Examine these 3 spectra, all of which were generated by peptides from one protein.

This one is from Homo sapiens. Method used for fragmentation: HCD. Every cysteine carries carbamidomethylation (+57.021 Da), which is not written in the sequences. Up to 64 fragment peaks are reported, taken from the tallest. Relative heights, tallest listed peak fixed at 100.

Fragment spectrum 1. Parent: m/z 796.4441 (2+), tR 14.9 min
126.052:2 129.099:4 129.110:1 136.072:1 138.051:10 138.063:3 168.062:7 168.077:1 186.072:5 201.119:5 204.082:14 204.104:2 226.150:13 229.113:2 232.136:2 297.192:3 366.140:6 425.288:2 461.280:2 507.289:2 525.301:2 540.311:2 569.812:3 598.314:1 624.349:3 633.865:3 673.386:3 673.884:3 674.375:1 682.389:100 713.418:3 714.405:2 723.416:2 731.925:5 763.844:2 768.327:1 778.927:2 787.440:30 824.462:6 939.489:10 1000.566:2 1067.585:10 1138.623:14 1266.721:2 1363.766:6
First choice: EVPKAKDTVYTKGR
Conf.: 99%
Assigned peaks:
682.389: y(12)++
787.440: prec-H2O++
1138.623: y(10)+
939.489: y(8)+
1067.585: y(9)+
824.462: y(7)+
1363.766: y(12)+
731.925: y(13)++
673.884: y(12)-NH3++
569.812: y(10)++
673.386: y(12)-H2O++
297.192: internal PKA
624.349: y(5)+
633.865: y(11)++
1266.721: y(11)+
723.416: y(6)+
425.288: internal PKAK
525.301: b(5)+
232.136: y(2)+
461.280: y(4)+
507.289: b(5)-H2O+
540.311: internal PKAKD

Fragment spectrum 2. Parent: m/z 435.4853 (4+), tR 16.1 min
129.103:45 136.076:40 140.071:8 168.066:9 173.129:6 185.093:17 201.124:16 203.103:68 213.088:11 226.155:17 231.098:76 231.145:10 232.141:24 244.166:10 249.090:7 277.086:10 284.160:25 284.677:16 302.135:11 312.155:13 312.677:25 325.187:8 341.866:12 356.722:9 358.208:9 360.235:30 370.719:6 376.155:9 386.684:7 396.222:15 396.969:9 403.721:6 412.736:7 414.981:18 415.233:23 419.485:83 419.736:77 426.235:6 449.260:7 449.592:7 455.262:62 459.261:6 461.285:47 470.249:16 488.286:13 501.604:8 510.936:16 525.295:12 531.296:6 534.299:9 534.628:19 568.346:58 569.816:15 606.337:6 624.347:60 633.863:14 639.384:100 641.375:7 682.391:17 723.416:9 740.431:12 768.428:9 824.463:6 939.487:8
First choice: M(+15.99)EVPKAKDTVYTKGR
Conf.: 99%
Assigned peaks:
419.485: prec-CH4SO++++
419.736: prec-CH4SO++++ isotope
455.262: y(12)+++
624.347: y(5)+
461.285: y(4)+
136.076: imm(Y)
360.235: y(3)+
312.677: y(5)++
232.141: y(2)+
682.391: y(12)++
470.249: y(8)++
569.816: y(10)++
633.863: y(11)++
488.286: y(13)+++
312.155: b(3)-CH4SO+
525.295: y(9)-H2O++
213.088: b(2)-CH4SO+
277.086: b(2)+
231.145: y(4)++
723.416: y(6)+
534.299: y(9)++
376.155: b(3)+
939.487: y(8)+
412.736: y(7)++
249.090: a(2)+
606.337: y(5)-H2O+
531.296: y(14)+++
824.463: y(7)+

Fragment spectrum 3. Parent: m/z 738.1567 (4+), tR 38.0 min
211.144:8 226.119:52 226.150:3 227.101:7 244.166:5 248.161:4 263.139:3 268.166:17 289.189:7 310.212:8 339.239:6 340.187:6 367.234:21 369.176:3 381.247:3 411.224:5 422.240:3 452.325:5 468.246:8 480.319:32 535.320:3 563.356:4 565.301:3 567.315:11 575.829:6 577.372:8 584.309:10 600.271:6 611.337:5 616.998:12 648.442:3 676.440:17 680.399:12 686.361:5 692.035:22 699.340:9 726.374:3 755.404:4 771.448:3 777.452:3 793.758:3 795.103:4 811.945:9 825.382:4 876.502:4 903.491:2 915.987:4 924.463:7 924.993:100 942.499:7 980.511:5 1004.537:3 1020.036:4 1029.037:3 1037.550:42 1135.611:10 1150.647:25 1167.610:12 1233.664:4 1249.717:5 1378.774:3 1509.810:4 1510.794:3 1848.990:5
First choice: AQ(+0.98)PAVVLPVPQPEIMEVPKAKDTVYTK
Conf.: 99%
Assigned peaks:
924.993: y(16)++
226.119: internal PQ
1037.550: y(18)++
480.319: internal PAVVL
1150.647: y(10)+
692.035: y(18)+++
367.234: internal PAVV
268.166: internal PAV
680.399: b(7)+
616.998: y(16)+++
567.315: b(6)+
1135.611: y(20)++
811.945: y(14)++
699.340: internal PEIMEV
577.372: internal PAVVLP
468.246: b(5)+
310.212: internal VLP
211.144: internal LP
227.101: internal Q(+0.98)P
340.187: internal PEI
600.271: internal PEIME
575.829: y(10)++
611.337: y(5)+
980.511: y(17)-NH3++
411.224: y(3)+
1848.990: y(16)+
1249.717: y(11)+
915.987: y(16)-H2O++
1509.810: y(13)+
795.103: y(21)+++
248.161: y(2)+
755.404: y(13)++
1029.037: y(18)-NH3++
369.176: b(4)+
422.240: internal PVPQ
565.301: internal PQPEI
263.139: internal VY
777.452: b(8)+
1004.537: b(19)-NH3++
726.374: y(6)+

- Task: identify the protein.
  Beta-casein (CSN2, P05814).

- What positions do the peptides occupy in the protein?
  AQPAVVLPVPQPEIMEVPKAKDTVYTK (85-111), MEVPKAKDTVYTKGR (99-113), EVPKAKDTVYTKGR (100-113).

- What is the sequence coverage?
  Residues covered: 29; residues in the protein: 226; coverage: 13%.